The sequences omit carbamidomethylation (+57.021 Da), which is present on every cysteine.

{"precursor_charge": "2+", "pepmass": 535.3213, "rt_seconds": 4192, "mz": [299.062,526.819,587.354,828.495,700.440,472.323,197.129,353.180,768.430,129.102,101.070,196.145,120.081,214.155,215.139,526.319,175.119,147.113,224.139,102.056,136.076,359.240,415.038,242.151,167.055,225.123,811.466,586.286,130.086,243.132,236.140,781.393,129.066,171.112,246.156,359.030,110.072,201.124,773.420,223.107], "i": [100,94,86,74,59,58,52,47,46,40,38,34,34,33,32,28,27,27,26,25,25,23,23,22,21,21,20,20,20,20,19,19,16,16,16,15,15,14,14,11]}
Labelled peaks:
175.119: y1 +R
246.156: y2 +A
359.240: y3 +L
472.323: y4 +L
587.354: y5 +D
700.440: y6 +L
828.495: y7 +Q
242.151: b2 +QL
811.466: y7-NH3
224.139: b2-H2O
225.123: b2-NH3
353.180: b3-NH3
101.070: a1
214.155: a2
526.319: precursor-H2O++
Candidate: QLQLDLLAR (confidence 99%)
Modified residues: none | Elemental formula: C47H84N14O14 | Calculated mass: 1068.6291 Da | Share of listed intensity explained: 43% | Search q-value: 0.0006 | From protein: Dynein axonemal heavy chain 7 (Dhc36C, A0A6H2EJG3) | Species: Drosophila melanogaster | Order taken from the database: Q1-L2

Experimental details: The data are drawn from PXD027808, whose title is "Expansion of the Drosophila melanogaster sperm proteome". Taxonomy: Drosophila melanogaster. Sample details: strain: w1118; material: sperm from seminal vesicles; time: 7 days old; medium: cornmeal medium. The digesting enzyme was trypsin. Acquisition instrument: Q Exactive.